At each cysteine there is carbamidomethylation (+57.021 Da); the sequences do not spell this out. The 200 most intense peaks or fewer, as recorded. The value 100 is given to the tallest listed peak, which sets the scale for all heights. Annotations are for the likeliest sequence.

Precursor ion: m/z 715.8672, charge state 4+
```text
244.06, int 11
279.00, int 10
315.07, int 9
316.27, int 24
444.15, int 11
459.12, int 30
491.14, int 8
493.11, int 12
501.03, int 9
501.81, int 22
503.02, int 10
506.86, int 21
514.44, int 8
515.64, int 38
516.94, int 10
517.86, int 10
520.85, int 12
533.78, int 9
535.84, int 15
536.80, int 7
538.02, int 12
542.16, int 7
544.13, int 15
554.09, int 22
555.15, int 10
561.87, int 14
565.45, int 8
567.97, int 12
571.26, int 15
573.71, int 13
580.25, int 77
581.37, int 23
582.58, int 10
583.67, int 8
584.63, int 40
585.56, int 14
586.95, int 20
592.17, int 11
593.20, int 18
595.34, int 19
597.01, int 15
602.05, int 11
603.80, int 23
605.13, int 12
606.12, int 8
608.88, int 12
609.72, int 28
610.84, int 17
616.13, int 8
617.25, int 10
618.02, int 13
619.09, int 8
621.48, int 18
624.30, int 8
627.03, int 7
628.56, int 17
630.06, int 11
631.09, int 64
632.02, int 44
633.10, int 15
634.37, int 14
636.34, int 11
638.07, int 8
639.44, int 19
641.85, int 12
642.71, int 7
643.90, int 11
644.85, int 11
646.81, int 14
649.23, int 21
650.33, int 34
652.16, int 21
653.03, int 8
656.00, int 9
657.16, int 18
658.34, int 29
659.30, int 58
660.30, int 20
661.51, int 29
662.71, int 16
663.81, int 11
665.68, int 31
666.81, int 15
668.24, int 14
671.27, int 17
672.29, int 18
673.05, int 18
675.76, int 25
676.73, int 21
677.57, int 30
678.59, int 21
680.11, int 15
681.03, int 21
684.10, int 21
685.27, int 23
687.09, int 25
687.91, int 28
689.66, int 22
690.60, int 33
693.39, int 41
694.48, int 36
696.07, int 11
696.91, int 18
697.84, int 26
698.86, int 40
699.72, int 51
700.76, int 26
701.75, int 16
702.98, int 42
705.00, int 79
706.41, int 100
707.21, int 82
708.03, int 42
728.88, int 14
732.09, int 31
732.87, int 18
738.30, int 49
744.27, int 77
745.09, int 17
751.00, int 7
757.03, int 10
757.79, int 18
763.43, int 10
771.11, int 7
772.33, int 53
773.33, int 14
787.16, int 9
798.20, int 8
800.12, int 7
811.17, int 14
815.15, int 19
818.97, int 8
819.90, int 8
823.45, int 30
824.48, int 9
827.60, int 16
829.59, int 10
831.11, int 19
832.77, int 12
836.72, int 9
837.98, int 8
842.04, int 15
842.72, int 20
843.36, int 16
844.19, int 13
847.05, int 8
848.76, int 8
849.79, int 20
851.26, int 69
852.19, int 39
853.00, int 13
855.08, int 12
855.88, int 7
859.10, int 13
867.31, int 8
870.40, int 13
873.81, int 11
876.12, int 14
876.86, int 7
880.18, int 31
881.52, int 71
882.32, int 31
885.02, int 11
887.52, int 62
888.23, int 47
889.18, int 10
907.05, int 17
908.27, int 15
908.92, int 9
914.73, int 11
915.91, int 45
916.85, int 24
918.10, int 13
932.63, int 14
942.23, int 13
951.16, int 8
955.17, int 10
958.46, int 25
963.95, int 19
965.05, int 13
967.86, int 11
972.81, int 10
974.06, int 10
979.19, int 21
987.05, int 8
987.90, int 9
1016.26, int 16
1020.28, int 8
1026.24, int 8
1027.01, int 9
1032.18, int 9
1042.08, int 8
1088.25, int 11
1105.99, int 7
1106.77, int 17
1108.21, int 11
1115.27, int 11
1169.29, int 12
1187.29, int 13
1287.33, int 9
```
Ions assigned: 631.09 is y6; 851.26 is y16 2+; 915.91 is y17 2+; 972.81 is y18 2+; 887.52 is y24 3+; 580.25 is b10 2+; 836.72 is b15 2+; 885.02 is b16 2+; 942.23 is b17 2+; 744.27 is b20 3+; 1020.28 is y19-H2O 2+; 316.27 is b3 or y6 2+; 659.30 is b12 2+ or y12 2+; 772.33 is y14 2+ or b14 2+
Candidates:
* SLN[Deamidated]DHHVLLEGTLLKPNM[Oxidation]VTPGSENK (prob. 75%)
Neutral mass: 2859.440 Da

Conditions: Untargeted LC-MS runs of samples labelled Opuntia (prickly pear cactus), in two groups coded E and EndoR that were acquired on different occasions. The peptides come from proteins digested with trypsin. Fragmentation = CID. Fragment m/z values are accurate only to about 0.5.